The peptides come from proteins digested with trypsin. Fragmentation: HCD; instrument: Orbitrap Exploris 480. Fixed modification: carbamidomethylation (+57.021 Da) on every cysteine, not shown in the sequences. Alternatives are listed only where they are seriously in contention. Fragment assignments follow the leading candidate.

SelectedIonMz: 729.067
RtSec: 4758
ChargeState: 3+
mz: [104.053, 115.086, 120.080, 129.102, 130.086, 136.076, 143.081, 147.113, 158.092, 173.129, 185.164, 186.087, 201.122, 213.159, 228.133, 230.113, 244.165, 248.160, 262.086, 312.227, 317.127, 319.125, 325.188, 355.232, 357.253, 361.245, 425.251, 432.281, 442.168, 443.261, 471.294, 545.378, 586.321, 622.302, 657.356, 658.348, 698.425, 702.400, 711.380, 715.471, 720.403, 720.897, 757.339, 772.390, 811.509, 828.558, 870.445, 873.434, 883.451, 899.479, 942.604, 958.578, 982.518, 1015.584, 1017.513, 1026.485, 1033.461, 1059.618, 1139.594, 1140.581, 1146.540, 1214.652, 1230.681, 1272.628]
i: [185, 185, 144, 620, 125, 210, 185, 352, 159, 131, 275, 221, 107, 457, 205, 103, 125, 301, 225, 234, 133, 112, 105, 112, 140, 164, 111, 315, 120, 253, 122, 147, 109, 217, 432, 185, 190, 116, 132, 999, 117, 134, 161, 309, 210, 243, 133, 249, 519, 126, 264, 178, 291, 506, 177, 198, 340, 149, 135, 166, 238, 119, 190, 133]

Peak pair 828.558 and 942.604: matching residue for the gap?
gap=114.046; residue=asparagine (N); residue mass=114.043

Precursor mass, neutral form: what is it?
Applying (m/z − 1.00728) × 3 yields 2184.179 Da.

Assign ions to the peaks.
147.113 [y1 +K], 248.160 [y2 +T], 361.245 [y3 +L], 432.281 [y4 +A], 715.471 [y7 +GLI], 828.558 [y8 +L], 942.604 [y9 +N], 143.081 [b2 +AA], 230.113 [b3 +S], 471.294 [b5 +IK], 586.321 [b6 +D], 657.356 [b7 +A], 883.451 [b9 +PE], 982.518 [b10 +V], 622.302 [b12++ +NM[Oxidation]], 129.102 [y1-H2O], 130.086 [y1-NH3], 325.188 [b4-H2O], 115.086 [a2], 355.232 [internal GLIA], 104.053 [M immonium]

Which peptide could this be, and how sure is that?
AASIKDAPEVNM[Oxidation]NLGLIALTK (prob. 99%)

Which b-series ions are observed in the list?
b2, b3, b5, b6, b7, b9, b10 and b12.

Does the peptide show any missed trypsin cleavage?
1 in total, after K5.